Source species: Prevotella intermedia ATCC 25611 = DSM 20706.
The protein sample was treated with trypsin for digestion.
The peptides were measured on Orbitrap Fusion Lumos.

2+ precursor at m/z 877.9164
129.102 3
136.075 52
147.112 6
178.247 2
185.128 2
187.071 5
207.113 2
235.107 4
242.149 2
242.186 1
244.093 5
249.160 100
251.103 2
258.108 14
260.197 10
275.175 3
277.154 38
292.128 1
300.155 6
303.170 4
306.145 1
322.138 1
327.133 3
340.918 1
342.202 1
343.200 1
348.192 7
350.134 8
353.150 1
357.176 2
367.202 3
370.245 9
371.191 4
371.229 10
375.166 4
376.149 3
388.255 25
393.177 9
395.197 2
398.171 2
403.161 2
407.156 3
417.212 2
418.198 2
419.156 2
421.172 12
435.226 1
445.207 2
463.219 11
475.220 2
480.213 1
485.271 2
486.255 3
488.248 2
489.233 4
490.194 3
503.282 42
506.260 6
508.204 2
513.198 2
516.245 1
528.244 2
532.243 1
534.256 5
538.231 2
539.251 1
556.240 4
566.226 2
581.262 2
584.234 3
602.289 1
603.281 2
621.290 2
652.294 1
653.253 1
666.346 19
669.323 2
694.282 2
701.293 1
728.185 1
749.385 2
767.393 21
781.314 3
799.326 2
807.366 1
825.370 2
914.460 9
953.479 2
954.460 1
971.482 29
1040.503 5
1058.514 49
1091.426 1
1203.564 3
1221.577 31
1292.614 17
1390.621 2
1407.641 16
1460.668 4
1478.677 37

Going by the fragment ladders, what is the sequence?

The precursor m/z of 877.9164 at charge 2+ translates to a neutral mass of 1753.818 Da.

y ladder as read from the C-terminus, with water plus a proton (19.018) as the base:
y1 147.112: +128.094 = K
y2 260.197: +113.085 = L/I
y3 388.255: +128.058 = Q
y4 503.282: +115.027 = D
y5 666.346: +163.064 = Y
y6 767.393: +101.047 = T
y7 914.460: +147.067 = F
y8 971.482: +57.022 = G
y9 1058.514: +87.032 = S
y10 1221.577: +163.063 = Y
y11 1292.614: +71.037 = A
y12 1407.641: +115.027 = D
y13 1478.677: +71.036 = A
From the last y ion to the whole peptide (MH+): 276.15 = maybe L/I + Y; order not shown

Reading from the N-terminal end, the b series starts at a proton (1.007):
b2 277.154: +276.147 = maybe L/I + Y; order not shown
b3 348.192: +71.038 = A
b4 463.219: +115.027 = D
b5 534.256: +71.037 = A

That gives [276.147 Da]ADAYSGFTYDQLK; these steps do not settle the rest. L is written for L/I.

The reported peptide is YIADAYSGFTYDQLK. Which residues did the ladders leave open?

276.147 = YI (calculated 276.147)
The whole peptide comes to 1753.820 Da, against 1753.818 measured.

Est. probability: 99%
Explained peaks: 147.11 -> y1, 260.20 -> y2, 388.26 -> y3, 503.28 -> y4, 666.35 -> y5, 767.39 -> y6, 914.46 -> y7, 971.48 -> y8, 1058.51 -> y9, 1221.58 -> y10, 1292.61 -> y11, 1407.64 -> y12, 1478.68 -> y13, 277.15 -> b2, 348.19 -> b3, 463.22 -> b4, 534.26 -> b5, 129.10 -> y1-18, 242.19 -> y2-18, 370.25 -> y3-18, 371.23 -> y3-17, 485.27 -> y4-18, 749.39 -> y6-18, 953.48 -> y8-18, 954.46 -> y8-17, 1040.50 -> y9-18, 1203.56 -> y10-18, 602.29 -> y10-18^2+, 1390.62 -> y12-17, 1460.67 -> y13-18, 445.21 -> b4-18, 516.25 -> b5-18, 249.16 -> a2, 435.23 -> a4, 506.26 -> a5, 185.13 -> internal-IA, 187.07 -> internal-AD, 207.11 -> internal-AY-28, 235.11 -> internal-AY, 242.15 -> internal-QL, 244.09 -> internal-DQ, 251.10 -> internal-YS, 258.11 -> internal-ADA, 292.13 -> internal-SGF, 300.16 -> internal-IAD, 306.15 -> internal-GFT, 322.14 -> internal-AYS, 350.13 -> internal-DAY, 357.18 -> internal-DQL, 371.19 -> internal-IADA, 393.18 -> internal-SGFT, 407.16 -> internal-YDQ, 421.17 -> internal-ADAY, 508.20 -> internal-TYDQ, 136.08 -> imm. Y